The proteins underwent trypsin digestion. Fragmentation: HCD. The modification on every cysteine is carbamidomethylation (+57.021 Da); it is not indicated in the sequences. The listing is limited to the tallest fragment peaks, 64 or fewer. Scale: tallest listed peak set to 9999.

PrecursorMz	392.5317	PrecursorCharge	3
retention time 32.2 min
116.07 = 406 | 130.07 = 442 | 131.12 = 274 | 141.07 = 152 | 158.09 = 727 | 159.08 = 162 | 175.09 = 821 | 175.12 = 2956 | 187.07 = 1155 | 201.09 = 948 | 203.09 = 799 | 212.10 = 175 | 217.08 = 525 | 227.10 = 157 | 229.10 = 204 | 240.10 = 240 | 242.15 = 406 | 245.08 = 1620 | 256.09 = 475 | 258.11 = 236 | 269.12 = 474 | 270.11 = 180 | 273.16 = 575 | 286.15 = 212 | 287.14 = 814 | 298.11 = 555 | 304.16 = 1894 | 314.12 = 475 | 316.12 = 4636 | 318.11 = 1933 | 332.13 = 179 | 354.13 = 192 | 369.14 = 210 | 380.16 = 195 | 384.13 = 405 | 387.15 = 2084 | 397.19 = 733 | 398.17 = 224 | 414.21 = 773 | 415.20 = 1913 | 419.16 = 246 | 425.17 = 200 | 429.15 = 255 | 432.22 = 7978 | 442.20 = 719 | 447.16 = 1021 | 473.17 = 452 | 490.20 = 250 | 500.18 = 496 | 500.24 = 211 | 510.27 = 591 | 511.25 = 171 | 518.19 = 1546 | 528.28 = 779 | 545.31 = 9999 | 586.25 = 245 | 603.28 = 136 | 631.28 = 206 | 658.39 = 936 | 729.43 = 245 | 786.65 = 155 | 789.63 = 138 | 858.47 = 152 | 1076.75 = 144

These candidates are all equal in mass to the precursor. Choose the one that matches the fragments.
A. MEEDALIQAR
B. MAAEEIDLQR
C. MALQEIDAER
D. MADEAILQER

Option: D; peptide: MADEAILQER.

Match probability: 99%
Marked peaks: y1-NH3 = 158.09, int(AD-CO) = 159.08, a2 = 175.09, y1 = 175.12, int(AD) = 187.07, int(EA) = 201.09, b2 = 203.09, int(DE-CO) = 217.08, int(QE-H2O) = 240.10, int(LQ) = 242.15, int(DE) = 245.08, int(QE) = 258.11, y4++ = 273.16, y2-H2O = 286.15, y2-NH3 = 287.14, int(ADE-H2O) = 298.11, y2 = 304.16, int(ADE) = 316.12, b3 = 318.11, int(ADEA) = 387.15, y3-H2O = 414.21, y3-NH3 = 415.20, a4 = 419.16, b4-H2O = 429.15, y3 = 432.22, b4 = 447.16, a5 = 490.20, b5-H2O = 500.18, b5 = 518.19, y4-NH3 = 528.28, y4 = 545.31, a6 = 603.28, b6 = 631.28, y5 = 658.39, y6 = 729.43, y7 = 858.47